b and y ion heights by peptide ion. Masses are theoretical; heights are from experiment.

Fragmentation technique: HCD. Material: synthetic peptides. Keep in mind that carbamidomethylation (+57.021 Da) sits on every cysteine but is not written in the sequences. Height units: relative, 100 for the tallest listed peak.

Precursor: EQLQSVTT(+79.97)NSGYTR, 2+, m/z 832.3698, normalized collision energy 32
<pre>
175.119/17 y1
258.108/100 b2
276.167/22 y2
371.193/18 b3
496.251/20 y4
583.283/36 y5
586.283/9 b5
697.326/33 y6
979.388/29 y8
1078.456/28 y9
1165.489/60 y10
1406.631/11 y12
</pre>

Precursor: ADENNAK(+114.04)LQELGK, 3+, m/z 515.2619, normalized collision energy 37
<pre>
147.113/45 y1
187.071/49 b2
204.134/98 y2
316.114/5 b3
317.218/64 y3
446.261/49 y4
465.274/7 y7(2+)
500.793/5 y8(2+)
544.200/14 b5
574.320/52 y5
615.237/8 b6
687.404/100 y6
929.541/24 y7
1000.579/19 y8
1114.621/10 y9
</pre>

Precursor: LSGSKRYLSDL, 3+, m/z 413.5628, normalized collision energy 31
<pre>
132.102/100 y1
201.123/50 b2
247.129/37 y2
334.161/7 y3
396.722/30 b7(2+)
447.756/5 y7(2+)
453.264/7 b8(2+)
491.272/8 y8(2+)
496.780/10 b9(2+)
519.783/20 y9(2+)
554.293/62 b10(2+)
563.299/90 y10(2+)
766.409/23 y6
792.436/55 b7
894.504/8 y7
981.536/8 y8
</pre>

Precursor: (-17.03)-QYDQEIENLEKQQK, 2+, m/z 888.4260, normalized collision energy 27
<pre>
147.113/15 y1
275.103/8 b2
275.171/15 y2
390.130/26 b3
403.230/19 y3
508.772/3 y8(2+)
518.188/43 b4
531.325/38 y4
565.314/10 y9(2+)
629.836/12 y10(2+)
647.231/100 b5
660.367/29 y5
693.865/38 y11(2+)
751.378/15 y12(2+)
760.315/29 b6
773.452/19 y6
815.373/3 b13(2+)
887.495/42 y7
1003.400/4 b8
1016.537/74 y8
1116.484/21 b9
1129.621/44 y9
1245.527/2 b10
1258.664/15 y10
1501.681/7 b12
1629.739/5 b13
</pre>

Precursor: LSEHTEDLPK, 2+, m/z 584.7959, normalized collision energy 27
<pre>
147.113/10 y1
201.123/10 b2
244.166/95 y2
357.250/55 y3
420.217/55 y7(2+)
467.225/20 b4
472.277/10 y4
484.738/40 y8(2+)
528.254/100 y9(2+)
568.273/10 b5
601.319/10 y5
697.315/10 b6
702.367/45 y6
812.342/65 b7
839.426/30 y7
925.426/60 b8
968.468/15 y8
1055.500/10 y9
</pre>

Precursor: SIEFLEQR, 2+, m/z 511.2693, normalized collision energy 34
<pre>
175.119/11 y1
201.123/36 b2
273.156/2 y4(2+)
303.178/28 y2
330.166/10 b3
432.220/23 y3
477.234/1 b4
545.304/29 y4
692.373/54 y5
821.415/100 y6
</pre>

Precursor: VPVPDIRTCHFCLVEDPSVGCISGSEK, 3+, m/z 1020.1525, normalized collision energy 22
<pre>
197.128/12 b2
296.197/10 b3
420.209/3 y4
507.241/3 y5
508.277/2 b5
560.769/5 y11(2+)
588.303/2 b10(2+)
661.837/7 b11(2+)
741.853/8 b12(2+)
798.395/22 b13(2+)
837.377/9 y8
847.929/38 b14(2+)
912.450/31 b15(2+)
936.445/2 y9
969.964/100 b16(2+)
1018.490/3 b17(2+)
1023.478/3 y10
1062.006/3 b18(2+)
1111.540/9 b19(2+)
1120.530/69 y11
1140.051/2 b20(2+)
1175.599/4 b10
1235.557/14 y12
1276.091/7 y22(2+)
1276.608/13 b22(2+)
1364.600/20 y13
1382.130/31 y24(2+)
1431.665/5 y25(2+)
1463.668/8 y14
1576.752/4 y15
1736.783/3 y16
</pre>